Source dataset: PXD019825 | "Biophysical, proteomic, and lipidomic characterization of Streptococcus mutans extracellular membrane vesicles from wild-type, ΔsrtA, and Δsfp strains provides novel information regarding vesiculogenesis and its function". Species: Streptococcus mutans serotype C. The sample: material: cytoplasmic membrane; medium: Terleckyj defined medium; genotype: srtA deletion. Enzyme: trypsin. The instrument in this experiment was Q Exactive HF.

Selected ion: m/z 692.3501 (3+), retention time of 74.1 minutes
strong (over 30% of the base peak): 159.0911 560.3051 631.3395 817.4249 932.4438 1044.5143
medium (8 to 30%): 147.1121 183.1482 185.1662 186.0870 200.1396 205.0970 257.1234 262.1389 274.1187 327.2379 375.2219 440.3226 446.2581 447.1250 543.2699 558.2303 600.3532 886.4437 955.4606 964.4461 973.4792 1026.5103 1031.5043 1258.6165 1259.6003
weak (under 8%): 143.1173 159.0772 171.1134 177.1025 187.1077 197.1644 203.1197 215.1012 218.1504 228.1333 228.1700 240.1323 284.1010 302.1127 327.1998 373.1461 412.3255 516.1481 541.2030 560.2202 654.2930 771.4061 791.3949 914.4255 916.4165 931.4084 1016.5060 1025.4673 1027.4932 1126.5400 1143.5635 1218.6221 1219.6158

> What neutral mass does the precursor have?
2074.028 Da, i.e. (m/z − 1.00728) × 3.

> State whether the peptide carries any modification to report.
Yes, it is modified: carbamidomethylation on C5.

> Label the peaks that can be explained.
AV-28 internal (143.1173), y1 (147.1121), SA internal (159.0772), Imm-W (159.0911), AV internal (171.1134), AN internal (186.0870), VD-28 internal (187.1077), VD internal (215.1012), b2 (228.1700), ANA internal (257.1234), y2 (262.1389), IC(cam) internal (274.1187), DW internal (302.1127), b3 (327.2379), y3 (375.2219), a4 (412.3255), b4 (440.3226), y4 (446.2581), y5-17 (543.2699), y5 (560.3051), b5 (600.3532), y6 (631.3395), b8 (771.4061), y7 (817.4249), b9 (886.4437), y8-18 (914.4255), y8 (932.4438), b10-18 (955.4606), b10 (973.4792), b11-18 (1026.5103), b11-17 (1027.4932), y9 (1031.5043), b11 (1044.5143), b12-17 (1126.5400), b12 (1143.5635), b13 (1258.6165)

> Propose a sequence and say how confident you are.
KVVIC(cam)GGGDSAVDWANALDK, probability 0.90

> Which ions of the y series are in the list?
y1, y2, y3, y4, y5, y6, y7, y8 and y9.